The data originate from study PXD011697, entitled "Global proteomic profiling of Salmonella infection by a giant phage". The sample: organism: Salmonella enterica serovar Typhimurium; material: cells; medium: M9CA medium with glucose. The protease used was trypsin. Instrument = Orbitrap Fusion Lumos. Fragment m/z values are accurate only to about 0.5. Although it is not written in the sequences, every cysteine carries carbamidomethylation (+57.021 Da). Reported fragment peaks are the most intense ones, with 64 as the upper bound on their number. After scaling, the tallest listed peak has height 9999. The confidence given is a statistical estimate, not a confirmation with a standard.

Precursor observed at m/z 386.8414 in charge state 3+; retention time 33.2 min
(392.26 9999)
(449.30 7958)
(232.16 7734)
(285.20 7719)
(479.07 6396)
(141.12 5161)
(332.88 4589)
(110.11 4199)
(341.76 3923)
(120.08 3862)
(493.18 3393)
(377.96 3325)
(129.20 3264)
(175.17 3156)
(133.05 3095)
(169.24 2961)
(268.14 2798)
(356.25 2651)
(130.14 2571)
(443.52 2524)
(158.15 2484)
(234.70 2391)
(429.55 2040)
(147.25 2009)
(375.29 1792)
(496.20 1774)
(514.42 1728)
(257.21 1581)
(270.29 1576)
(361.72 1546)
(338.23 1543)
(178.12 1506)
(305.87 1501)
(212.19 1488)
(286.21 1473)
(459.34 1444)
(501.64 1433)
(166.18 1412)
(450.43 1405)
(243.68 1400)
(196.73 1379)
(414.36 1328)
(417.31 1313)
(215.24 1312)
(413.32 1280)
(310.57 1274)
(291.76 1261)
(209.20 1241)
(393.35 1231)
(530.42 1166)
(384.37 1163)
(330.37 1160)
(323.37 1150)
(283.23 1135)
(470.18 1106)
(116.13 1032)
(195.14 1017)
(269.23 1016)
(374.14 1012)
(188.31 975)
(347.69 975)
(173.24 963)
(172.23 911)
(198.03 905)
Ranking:
* FHAGTN[Ammonia-loss]VGCGR (75%)
Measured neutral mass: 1157.502 Da
What each peak is:
mz,ion
110.11,Imm-H
120.08,Imm-F
158.15,y1-NH3
175.17,y1
232.16,y2
257.21,a2
285.20,b2
323.37,y6++
338.23,b3-H2O or y10+++
356.25,b3
384.37,b8++
392.26,y3
393.35,y3 13C
413.32,b4
449.30,y4
450.43,y4 13C
493.18,b10++